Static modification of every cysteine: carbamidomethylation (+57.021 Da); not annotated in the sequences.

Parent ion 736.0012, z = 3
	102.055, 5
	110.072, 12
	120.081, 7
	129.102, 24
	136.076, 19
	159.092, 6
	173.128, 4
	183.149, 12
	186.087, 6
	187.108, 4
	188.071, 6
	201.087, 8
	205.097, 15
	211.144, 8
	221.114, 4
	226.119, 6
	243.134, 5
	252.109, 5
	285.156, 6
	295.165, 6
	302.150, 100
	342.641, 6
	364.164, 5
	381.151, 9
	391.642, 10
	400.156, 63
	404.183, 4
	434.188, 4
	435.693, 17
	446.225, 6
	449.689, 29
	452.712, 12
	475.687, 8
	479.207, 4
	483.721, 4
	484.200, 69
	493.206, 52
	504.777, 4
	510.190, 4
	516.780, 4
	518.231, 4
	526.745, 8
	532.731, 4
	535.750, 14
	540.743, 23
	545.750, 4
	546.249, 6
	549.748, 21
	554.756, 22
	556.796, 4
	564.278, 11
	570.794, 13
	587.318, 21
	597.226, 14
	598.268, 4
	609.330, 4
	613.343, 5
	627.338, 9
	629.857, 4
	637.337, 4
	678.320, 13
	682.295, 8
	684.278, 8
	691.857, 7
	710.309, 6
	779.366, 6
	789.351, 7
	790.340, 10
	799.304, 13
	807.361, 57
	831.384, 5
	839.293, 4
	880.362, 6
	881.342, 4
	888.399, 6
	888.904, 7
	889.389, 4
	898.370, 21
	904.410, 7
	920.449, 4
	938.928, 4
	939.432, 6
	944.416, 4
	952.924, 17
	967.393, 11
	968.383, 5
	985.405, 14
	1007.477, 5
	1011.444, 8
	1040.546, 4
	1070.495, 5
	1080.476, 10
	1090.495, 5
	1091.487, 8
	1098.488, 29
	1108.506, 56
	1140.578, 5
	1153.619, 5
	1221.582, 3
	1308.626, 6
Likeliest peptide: KCEEHDVSLPLSEHNEPW, secure
Calculated mass: 2204.9797 Da; Error: +0.9 ppm; Share of listed intensity explained: 65%; Backbone bonds with an ion: 12 of 17; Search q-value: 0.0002; Precursor neutral mass: 2204.982 Da; Order not fixed by the main ion series: K1-H5, S12-E13
Annotated peaks:
m/z 102.06: Imm-E
m/z 110.07: Imm-H
m/z 159.09: Imm-W
m/z 183.15: LP-CO internal
m/z 187.11: VS internal
m/z 205.10: y1+
m/z 211.14: LP internal
m/z 252.11: HN internal
m/z 302.15: y2+
m/z 342.64: b5++
m/z 381.15: EHN internal
m/z 391.64: b6-NH3++
m/z 400.16: b6++
m/z 449.69: b7++
m/z 484.20: b8-H2O++
m/z 493.21: b8++
m/z 510.19: EHNE internal
m/z 540.74: b9-H2O++
m/z 545.75: y9-H2O++
m/z 546.25: y9-NH3++
m/z 549.75: b9++
m/z 554.76: y9++
m/z 564.28: PLSEH internal
m/z 598.27: b10++
m/z 678.32: PLSEHN internal
m/z 682.30: y5+
m/z 684.28: b5+
m/z 799.30: b6+
m/z 831.38: b14++
m/z 880.36: b7-H2O+
m/z 881.34: b7-NH3+
m/z 888.40: b15++
m/z 888.90: b15++ isotope
m/z 898.37: b7+
m/z 944.42: b16-NH3++
m/z 952.92: b16++
m/z 967.39: b8-H2O+
m/z 968.38: b8-NH3+
m/z 985.41: b8+
m/z 1011.44: y8+
m/z 1070.50: a9+
m/z 1080.48: b9-H2O+
m/z 1090.50: y9-H2O+
m/z 1091.49: y9-NH3+
m/z 1098.49: b9+
m/z 1108.51: y9+
m/z 1221.58: y10+
m/z 1308.63: b11+

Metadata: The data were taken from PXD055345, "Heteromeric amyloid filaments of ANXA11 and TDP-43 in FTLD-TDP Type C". Organism: Homo sapiens. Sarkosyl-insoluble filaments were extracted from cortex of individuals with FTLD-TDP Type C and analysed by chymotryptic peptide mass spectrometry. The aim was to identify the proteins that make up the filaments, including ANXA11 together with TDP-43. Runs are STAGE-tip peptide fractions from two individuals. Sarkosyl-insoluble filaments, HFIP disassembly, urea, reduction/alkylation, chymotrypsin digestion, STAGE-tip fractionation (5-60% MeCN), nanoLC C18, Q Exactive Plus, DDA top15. The sample: material: prefrontal cortex, sarkosyl-insoluble filament extract; clinical group: FTLD-TDP type C; extract: sarkosyl-insoluble, chymotrypsin digest; fraction: 3. The digestion used chymotrypsin. How were the spectra acquired? On Q Exactive Plus, using HCD.